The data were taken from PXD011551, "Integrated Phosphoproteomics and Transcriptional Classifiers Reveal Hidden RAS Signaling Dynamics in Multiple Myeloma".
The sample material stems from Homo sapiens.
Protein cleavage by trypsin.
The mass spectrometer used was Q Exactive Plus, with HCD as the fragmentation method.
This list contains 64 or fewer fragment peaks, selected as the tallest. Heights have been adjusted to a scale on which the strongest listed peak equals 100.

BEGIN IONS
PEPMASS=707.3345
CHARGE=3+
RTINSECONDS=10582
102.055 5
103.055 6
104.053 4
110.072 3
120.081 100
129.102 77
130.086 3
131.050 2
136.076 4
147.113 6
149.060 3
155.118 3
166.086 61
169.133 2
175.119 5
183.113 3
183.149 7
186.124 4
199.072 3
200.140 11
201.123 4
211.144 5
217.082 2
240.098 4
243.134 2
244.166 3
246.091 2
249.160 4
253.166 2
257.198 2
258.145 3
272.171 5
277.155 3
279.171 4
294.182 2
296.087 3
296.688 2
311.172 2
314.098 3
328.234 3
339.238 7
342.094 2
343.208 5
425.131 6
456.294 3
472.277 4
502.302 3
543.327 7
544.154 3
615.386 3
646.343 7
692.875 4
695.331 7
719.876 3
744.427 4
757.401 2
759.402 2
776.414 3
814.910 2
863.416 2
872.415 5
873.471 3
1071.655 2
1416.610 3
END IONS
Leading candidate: AKKPIKYLEES(+79.97)DEDDLF, probability 0.99
Molecular formula: C92H143N20O35P
Theoretical neutral mass: 2118.9762 Da
Bond coverage: 5 of 16
Protein match: DNA topoisomerase 2-alpha (TOP2A, P11388)
Measured neutral mass: 2118.982 Da
Order not fixed by the main ion series: A1-K2, P4-E9, E10-D15
Fragment ions: immonium E = 102.055, immonium F = 120.081, immonium Y = 136.076, y1+ = 166.086, b2-NH3+ = 183.113, internal PI-CO = 183.149, b2+ = 200.140, internal PI = 211.144, internal LE = 243.134, internal YL-CO = 249.160, internal KK = 257.198, internal YL = 277.155, y2+ = 279.171, b3+ = 328.234, internal KPI = 339.238, internal PIKY = 502.302, internal PIKYL = 615.386, b12-H3PO4++ = 692.875, internal PIKYLE = 744.427, b13-H3PO4++ = 757.401, b14-H3PO4++ = 814.910, b9+ = 1071.655